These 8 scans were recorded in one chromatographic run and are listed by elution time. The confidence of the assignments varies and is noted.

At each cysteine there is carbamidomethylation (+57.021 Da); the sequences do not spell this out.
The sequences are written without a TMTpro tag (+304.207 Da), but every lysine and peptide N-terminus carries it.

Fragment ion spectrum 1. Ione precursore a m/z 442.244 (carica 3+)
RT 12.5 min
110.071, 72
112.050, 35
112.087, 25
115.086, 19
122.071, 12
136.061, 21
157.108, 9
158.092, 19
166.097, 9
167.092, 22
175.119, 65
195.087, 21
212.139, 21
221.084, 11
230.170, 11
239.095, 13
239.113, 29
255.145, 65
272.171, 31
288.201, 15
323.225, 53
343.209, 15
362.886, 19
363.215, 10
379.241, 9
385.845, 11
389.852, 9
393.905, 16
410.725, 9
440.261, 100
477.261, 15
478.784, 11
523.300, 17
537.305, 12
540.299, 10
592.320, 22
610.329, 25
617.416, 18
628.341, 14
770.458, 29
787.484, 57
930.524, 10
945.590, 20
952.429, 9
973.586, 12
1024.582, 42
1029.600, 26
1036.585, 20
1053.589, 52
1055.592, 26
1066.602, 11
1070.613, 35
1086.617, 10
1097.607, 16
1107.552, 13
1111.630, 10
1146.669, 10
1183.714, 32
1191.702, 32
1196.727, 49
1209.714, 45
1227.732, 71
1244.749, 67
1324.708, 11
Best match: RRST(ph)PAPR
P(correct): 0.90
Close rivals: RRS(ph)TPAPR (confidence 0.10)
The doubt is over which residue is modified.
Monoisotopic mass: 1323.7097 Da; Share of listed intensity explained: 28%; Source protein: E3 ubiquitin-protein ligase UBR5 (Ubr5, Q80TP3); Observed mass: 1323.710 Da
Ions assigned (best match): y4 440.261; y2-17 255.145; y1 175.119; b4-98 787.484; y2 272.171; Imm-R-17 112.087; y6-98 610.329; y1-17 158.092; b2 617.416; y5-98 523.300; y3 343.209; parent 1324.708; y1-18 157.108

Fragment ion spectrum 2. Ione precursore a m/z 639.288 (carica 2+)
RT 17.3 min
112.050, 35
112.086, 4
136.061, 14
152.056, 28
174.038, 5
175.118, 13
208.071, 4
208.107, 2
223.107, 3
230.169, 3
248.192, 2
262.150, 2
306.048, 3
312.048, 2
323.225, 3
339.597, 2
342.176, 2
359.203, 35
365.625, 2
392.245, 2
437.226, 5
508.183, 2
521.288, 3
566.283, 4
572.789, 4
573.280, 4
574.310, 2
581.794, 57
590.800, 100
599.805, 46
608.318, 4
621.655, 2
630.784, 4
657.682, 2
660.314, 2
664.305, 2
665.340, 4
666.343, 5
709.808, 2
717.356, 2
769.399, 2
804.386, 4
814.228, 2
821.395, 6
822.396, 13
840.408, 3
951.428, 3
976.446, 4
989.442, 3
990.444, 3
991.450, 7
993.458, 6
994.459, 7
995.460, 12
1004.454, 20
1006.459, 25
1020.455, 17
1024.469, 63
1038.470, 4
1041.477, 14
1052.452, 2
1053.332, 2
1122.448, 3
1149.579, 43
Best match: SESGSS(ph)PSR
P(correct): 0.75
Close rivals: SESGS(ph)SPSR (confidence 0.10)
The doubt is over which residue is modified.
Observed mass: 1276.561 Da
Ions assigned (best match): y3 359.203; y1 175.118; b6-98 821.395; b4 665.340; b3 608.318; Imm-R-17 112.086; b2 521.288; y3-17 342.176; b1 392.245; y2 262.150

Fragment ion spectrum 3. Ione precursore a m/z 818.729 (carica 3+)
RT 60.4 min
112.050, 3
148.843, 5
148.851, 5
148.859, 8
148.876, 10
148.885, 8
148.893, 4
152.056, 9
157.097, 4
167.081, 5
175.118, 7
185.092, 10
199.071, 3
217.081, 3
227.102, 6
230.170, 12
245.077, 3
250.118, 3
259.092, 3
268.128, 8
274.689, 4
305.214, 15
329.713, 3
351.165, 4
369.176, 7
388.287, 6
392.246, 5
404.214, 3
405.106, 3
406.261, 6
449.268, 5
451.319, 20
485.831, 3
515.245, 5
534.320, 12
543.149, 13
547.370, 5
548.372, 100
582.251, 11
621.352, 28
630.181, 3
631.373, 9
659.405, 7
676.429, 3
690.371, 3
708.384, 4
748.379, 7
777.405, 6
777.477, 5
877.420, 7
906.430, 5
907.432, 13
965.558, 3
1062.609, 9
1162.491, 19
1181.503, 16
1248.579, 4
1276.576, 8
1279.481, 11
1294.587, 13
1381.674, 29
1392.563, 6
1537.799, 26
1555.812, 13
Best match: TQSSS(ph)CEDLPSTTQPK
P(correct): 0.95
Monoisotopic mass: 2453.1642 Da; Share of listed intensity explained: 50%; Source protein: Isoform 3 of Peripheral plasma membrane protein CASK (Cask, O70589-3); Observed mass: 2453.165 Da
Ions assigned: y2 548.372; b3 621.352; y1 451.319; b8-98 1181.503; tag ion 305.214; b9-98 1294.587; b2 534.320; b8 1279.481; int. PS 185.092; y7 1062.609; y3-17 659.405; b5-98 777.405; b9 1392.563; b1 406.261; y4 777.477; int. PS-18 167.081; int. PSTTQ 515.245; b4 708.384; int. PS-28 157.097; y2^2 274.689; y6 965.558; int. CED 405.106; y3 676.429; b4-18 690.371; int. ED-28 217.081; int. ED 245.077

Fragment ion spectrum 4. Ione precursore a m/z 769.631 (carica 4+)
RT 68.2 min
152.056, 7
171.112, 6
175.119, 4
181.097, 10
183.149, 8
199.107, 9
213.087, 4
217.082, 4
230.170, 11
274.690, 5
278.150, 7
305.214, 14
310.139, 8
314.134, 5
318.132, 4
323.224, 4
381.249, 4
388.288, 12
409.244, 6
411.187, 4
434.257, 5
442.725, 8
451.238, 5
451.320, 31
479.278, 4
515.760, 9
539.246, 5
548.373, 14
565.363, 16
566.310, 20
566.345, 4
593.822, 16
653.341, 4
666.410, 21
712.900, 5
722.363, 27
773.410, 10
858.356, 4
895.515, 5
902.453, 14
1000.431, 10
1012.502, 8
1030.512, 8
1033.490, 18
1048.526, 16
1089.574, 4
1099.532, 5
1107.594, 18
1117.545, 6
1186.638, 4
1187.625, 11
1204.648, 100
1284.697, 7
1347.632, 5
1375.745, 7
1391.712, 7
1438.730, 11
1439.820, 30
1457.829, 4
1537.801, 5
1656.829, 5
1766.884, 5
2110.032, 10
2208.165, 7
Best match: SSSSS(ph)PTQSETPTPLPPDTQTNK
P(correct): 0.95
Monoisotopic mass: 3074.4942 Da; Share of listed intensity explained: 57%; Source protein: Scm-like with four MBT domains protein 1 (Sfmbt1, Q9JMD1); Observed mass: 3074.495 Da
Ions assigned: y8 1204.648; y1 451.320; b5-98 722.363; y3 666.410; b3 566.310; y7 1107.594; b8-98 1048.526; y2 565.363; y8-18^2 593.822; tag ion 305.214; y8-17 1187.625; b7-18 1000.431; int. PT-18 181.097; int. PT 199.107; int. PPD 310.139; int. PT-28 171.112; int. PTPL 409.244; int. PPDTQ 539.246; y5 895.515; int. PDT 314.134; int. PD 213.087; int. SET 318.132; b2 479.278; int. PPDT 411.187; y8-18 1186.638; b4 653.341; int. SE 217.082

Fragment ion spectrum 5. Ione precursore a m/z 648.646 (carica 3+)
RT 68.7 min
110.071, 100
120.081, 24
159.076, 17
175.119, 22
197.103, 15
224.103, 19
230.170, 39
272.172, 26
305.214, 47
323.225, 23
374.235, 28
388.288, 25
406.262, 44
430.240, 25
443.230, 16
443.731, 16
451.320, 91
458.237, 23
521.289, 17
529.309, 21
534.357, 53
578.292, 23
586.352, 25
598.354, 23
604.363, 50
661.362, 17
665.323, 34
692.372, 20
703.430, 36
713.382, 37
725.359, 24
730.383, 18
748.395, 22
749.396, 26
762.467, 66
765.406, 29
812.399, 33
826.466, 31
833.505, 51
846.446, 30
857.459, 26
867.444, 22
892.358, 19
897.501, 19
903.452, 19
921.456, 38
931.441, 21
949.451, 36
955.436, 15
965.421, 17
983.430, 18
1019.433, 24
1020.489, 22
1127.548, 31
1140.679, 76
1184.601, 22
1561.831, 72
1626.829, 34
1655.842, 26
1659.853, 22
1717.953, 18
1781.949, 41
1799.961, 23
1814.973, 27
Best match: S(ph)GM(ox)FSHALDM(ox)K
P(correct): 0.99
Monoisotopic mass: 1942.9179 Da; Share of listed intensity explained: 36%; Source protein: Acetyl-coenzyme A transporter 1 (Slc33a1, Q99J27); Observed mass: 1942.916 Da
Ions assigned: Imm-H 110.071; y1 451.320; y4-64 762.467; y2-64 534.357; y5-64 833.505; tag ion 305.214; y3 713.382; b6-98 949.451; b5-98 812.399; y4 826.466; b4-98 725.359; Imm-F 120.081; b3-98 578.292; y2 598.354; b7-98 1020.489; b5-18 892.358; y5 897.501; b6-64 983.430

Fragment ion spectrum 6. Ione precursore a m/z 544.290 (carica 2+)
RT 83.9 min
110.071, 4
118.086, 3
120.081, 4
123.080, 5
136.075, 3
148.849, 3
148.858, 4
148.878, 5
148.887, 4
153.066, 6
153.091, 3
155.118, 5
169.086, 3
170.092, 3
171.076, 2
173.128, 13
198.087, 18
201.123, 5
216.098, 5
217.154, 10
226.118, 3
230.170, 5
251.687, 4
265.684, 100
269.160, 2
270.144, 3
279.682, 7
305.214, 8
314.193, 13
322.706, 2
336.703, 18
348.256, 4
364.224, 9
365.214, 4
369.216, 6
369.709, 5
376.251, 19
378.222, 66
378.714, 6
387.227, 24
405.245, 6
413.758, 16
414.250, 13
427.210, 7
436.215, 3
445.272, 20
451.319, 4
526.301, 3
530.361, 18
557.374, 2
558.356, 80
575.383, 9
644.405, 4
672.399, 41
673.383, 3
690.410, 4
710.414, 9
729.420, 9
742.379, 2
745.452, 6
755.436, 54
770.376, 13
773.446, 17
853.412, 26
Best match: AS(ph)LNTVV
P(correct): 0.99
Monoisotopic mass: 1086.5647 Da; Share of listed intensity explained: 31%; Observed mass: 1086.565 Da
Ions assigned: b3-98 558.356; b4-98 672.399; b5-18 853.412; b2-98 445.272; b1 376.251; b5-98 773.446; b4 770.376; y2 217.154; tag ion 305.214; a1 348.256; y1 118.086; a4 742.379

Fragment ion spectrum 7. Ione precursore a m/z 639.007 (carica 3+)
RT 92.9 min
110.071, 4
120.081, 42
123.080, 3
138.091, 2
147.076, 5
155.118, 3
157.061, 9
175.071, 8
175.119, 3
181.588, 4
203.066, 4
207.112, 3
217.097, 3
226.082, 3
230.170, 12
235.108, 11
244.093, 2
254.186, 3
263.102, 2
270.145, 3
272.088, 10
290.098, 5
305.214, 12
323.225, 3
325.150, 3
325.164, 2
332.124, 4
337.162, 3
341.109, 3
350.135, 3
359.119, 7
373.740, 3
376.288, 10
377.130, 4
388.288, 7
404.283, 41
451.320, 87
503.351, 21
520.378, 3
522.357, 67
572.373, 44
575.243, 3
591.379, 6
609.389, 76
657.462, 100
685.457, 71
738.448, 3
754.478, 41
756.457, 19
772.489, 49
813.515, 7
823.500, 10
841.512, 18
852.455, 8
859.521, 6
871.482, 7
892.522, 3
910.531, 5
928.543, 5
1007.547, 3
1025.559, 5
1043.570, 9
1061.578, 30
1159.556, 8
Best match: VVS(ph)ISSSDFSAK
P(correct): 0.99
Monoisotopic mass: 1913.9997 Da; Share of listed intensity explained: 70%; Source protein: Protein TASOR (Tasor, Q69ZR9); Observed mass: 1913.999 Da
Ions assigned: y1 451.320; y3 609.389; b4-98 685.457; y2 522.357; b5-98 772.489; b3-98 572.373; Imm-F 120.081; b1 404.283; b8-98 1061.578; b2 503.351; y4 756.457; tag ion 305.214; int. FS 235.108; int. SSD-18 272.088; a1 376.288; int. SS-18 157.061; b5-18 852.455; b8 1159.556; int. SS 175.071; y5 871.482; b6-98 859.521; y3-18 591.379; int. SS-28 147.076; int. SSD 290.098; int. SSSD 377.130; int. SDF-18 332.124; int. SD 203.066; int. FS-28 207.112; int. FS-18 217.097; y4-18 738.448; int. SDF 350.135; int. DF 263.102

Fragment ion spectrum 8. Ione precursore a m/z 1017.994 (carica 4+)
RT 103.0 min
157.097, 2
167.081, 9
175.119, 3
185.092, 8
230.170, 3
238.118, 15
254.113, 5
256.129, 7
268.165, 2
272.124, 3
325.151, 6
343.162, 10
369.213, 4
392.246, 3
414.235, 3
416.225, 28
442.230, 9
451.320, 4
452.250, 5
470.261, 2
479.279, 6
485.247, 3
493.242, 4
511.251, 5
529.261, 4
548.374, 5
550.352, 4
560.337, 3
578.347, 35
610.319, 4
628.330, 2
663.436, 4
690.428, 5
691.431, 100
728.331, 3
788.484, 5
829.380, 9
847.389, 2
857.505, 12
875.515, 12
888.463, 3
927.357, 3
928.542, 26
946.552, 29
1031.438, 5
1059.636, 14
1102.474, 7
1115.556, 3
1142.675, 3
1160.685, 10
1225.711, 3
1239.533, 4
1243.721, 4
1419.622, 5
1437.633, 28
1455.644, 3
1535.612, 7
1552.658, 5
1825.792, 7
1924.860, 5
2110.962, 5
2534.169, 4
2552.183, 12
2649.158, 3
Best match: SSVLPSALTTSAPSSAVSVVSSVDPTHASDTGGES(ph)PGSR
P(correct): 0.98
Monoisotopic mass: 4067.9497 Da; Share of listed intensity explained: 87%; Source protein: Lipopolysaccharide-responsive and beige-like anchor protein (Lrba, Q9ESE1); Observed mass: 4067.947 Da
Ions assigned: b4 691.431; b3 578.347; b7 946.552; y15-98 1437.633; y4 416.225; b7-18 928.542; int. PSA-18 238.118; b8 1059.636; y27-98 2552.183; b6-18 857.505; b6 875.515; b9 1160.685; int. SAPS 343.162; y9-98 829.380; int. PS-18 167.081; int. PSSAV 442.230; int. PS 185.092; y19-98 1825.792; int. PSA 256.129; y15 1535.612; y12-98 1102.474; b2 479.279; int. PSS-18 254.113; y11-98 1031.438; b5 788.484; y16-98 1552.658; y20-98 1924.860; y22-98 2110.962; b10-18 1243.721; y13-98 1239.533; a4 663.436; int. PSSAVS 529.261; a3 550.352; int. LPSA 369.213; b3-18 560.337; y9 927.357; int. PSS 272.124; b1 392.246; b9-18 1142.675; y8-98 728.331; y1 175.119; y5-98 485.247; int. PS-28 157.097; int. PSALT 470.261

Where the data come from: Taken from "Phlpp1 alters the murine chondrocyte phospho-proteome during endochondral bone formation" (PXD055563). The biological material was derived from Mus musculus. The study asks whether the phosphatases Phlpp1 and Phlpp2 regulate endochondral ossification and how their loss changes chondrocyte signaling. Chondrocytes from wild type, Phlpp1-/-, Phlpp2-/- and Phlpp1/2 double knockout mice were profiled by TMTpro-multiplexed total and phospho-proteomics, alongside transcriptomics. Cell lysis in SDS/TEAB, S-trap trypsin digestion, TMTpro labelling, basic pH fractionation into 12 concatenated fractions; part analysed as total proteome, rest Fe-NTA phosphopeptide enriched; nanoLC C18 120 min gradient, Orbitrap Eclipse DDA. Experimental condition: material: chondrocytes; extract: phosphopeptide enriched (Fe-NTA); fraction: 02. Proteins were cut into peptides with trypsin.